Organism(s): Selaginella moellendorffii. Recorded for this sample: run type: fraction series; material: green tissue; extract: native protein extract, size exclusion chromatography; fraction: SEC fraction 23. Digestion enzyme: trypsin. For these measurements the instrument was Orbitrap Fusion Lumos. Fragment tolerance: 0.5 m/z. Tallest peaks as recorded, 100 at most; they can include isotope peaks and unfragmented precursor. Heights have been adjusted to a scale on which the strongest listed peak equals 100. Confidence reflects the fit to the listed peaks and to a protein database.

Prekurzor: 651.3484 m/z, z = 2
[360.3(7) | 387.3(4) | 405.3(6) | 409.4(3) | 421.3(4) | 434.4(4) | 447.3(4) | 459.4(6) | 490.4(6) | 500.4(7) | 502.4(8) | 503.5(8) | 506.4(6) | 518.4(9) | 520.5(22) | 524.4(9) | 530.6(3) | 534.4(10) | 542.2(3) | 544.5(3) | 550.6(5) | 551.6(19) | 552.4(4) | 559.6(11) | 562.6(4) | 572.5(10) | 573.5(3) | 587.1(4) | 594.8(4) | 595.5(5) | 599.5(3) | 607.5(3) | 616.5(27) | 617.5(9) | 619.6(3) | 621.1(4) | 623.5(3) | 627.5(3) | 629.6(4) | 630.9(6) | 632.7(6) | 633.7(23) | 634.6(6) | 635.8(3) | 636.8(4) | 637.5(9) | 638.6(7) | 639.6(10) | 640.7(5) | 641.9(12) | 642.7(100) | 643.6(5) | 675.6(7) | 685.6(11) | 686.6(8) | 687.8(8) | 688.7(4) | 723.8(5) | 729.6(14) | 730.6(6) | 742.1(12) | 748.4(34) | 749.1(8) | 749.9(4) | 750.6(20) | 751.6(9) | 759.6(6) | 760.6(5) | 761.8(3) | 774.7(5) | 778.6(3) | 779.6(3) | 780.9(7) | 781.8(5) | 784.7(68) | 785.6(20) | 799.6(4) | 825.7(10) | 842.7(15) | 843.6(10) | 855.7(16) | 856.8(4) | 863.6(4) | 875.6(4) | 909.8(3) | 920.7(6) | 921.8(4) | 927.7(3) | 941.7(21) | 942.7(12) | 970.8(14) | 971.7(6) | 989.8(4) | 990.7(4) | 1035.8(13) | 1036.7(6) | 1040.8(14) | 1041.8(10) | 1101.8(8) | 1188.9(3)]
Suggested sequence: ISMDAPALQISR
Est. probability: 99%
Other contenders: -
Mods: none; Chemical formula: C55H96N16O18S; Calculated monoisotopic mass: 1300.6809 Da; Precursor error: +1.0 ppm; Intensity explained: 39%; Cleavages seen: 9 of 11; Measured neutral mass: 1300.682 Da; Order not shown by the fragments: P6-A7, S11-R12
Annotated peaks: 447.3 is b4+, 490.4 is a5+, 500.4 is b5-H2O+, 503.5 is y4+, 518.4 is b5+, 551.6 is y10++, 599.5 is y5-NH3+, 616.5 is y5+, 617.5 is y5+ M+1, 642.7 is p-H2O++, 784.7 is y7+, 785.6 is y7+ M+1, 799.6 is b8+, 855.7 is y8+, 856.8 is y8+ M+1, 927.7 is b9+, 970.8 is y9+, 971.7 is y9+ M+1, 1040.8 is b10+, 1041.8 is b10+ M+1, 1101.8 is y10+, 1188.9 is y11+